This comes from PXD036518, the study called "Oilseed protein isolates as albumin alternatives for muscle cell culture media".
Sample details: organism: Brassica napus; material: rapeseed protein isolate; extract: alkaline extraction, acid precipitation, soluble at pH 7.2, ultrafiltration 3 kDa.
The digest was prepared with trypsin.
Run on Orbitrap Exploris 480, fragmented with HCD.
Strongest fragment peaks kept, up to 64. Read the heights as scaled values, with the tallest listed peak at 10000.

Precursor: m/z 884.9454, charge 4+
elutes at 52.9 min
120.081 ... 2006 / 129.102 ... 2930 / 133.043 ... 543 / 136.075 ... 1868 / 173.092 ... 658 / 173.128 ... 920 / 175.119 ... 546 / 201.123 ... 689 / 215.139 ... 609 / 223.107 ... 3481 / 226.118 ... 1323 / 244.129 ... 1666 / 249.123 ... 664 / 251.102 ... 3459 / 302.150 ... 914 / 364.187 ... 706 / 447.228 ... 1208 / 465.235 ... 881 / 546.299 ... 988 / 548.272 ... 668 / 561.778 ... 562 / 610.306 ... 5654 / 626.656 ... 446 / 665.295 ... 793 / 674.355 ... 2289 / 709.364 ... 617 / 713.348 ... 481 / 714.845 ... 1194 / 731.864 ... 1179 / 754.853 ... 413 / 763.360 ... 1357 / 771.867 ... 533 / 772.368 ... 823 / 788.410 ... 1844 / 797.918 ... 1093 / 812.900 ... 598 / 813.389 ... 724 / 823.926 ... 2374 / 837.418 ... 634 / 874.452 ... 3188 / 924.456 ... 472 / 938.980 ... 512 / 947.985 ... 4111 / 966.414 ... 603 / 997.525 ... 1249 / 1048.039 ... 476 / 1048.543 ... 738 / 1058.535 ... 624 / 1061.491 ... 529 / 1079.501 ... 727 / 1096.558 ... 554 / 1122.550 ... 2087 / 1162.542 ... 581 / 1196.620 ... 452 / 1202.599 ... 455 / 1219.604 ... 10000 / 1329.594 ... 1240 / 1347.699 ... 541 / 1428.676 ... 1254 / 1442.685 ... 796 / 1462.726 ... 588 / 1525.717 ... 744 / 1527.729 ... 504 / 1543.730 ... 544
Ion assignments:
175.119,y1
447.228,y4
546.299,y5
709.364,y6
837.418,y7
924.456,y8
1122.550,y10
561.778,y10²⁺
1219.604,y11
610.306,y11²⁺
1347.699,y12
674.355,y12²⁺
1462.726,y13
731.864,y13²⁺
788.410,y14²⁺
823.926,y15²⁺
874.452,y16²⁺
947.985,y17²⁺
997.525,y18²⁺
1048.039,y19²⁺
1058.535,y29³⁺
251.102,b2
364.187,b3
465.235,b4
1329.594,b12
665.295,b12²⁺
1442.685,b13
1543.730,b14
772.368,b14²⁺
938.980,y17-H2O²⁺
1525.717,b14-H2O
763.360,b14-H2O²⁺
812.900,b15-H2O²⁺
223.107,a2
173.092,int. TA
173.128,int. TV-CO
201.123,int. TV
215.139,int. IT
244.129,int. KD
249.123,int. FT
120.081,F immonium
136.075,Y immonium
1048.543,y19²⁺ iso1
Candidate: SYITGYQASKDDITVFTALDKPPTSQYVNASR
Estimated confidence: firm, 99%
PTMs: none
Monoisotopic mass: 3535.7471 Da
Error: +1.5 ppm
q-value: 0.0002
Measured neutral mass: 3535.752 Da